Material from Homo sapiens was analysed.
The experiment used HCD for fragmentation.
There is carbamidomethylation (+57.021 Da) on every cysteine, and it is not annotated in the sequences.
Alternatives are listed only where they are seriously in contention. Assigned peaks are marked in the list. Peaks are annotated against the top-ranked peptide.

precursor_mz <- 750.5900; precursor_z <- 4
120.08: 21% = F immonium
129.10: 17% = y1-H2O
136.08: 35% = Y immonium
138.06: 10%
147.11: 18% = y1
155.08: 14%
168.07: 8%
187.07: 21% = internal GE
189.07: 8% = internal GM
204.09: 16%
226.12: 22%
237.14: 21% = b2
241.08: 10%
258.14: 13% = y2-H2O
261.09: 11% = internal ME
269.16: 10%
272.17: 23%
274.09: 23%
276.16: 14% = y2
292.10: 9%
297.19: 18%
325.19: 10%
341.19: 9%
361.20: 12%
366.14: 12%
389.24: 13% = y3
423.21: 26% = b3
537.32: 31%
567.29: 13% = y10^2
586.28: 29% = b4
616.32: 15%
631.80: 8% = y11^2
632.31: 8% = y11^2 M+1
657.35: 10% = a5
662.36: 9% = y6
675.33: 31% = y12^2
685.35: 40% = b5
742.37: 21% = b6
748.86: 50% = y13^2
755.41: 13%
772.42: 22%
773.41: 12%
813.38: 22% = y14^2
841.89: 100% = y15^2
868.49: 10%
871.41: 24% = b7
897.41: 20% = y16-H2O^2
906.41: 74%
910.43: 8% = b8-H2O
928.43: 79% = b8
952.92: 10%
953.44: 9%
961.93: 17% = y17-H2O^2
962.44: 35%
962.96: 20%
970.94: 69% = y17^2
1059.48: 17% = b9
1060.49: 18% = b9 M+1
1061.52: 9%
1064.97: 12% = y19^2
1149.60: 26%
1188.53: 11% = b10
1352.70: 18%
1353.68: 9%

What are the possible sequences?
1. VHWYVGEGMEEGEFSEAREDMAALEK [99%]

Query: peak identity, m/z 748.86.
That peak, m/z 748.86, is y13^2: the last 13 residues (FSEAREDMAALEK), charge 2+.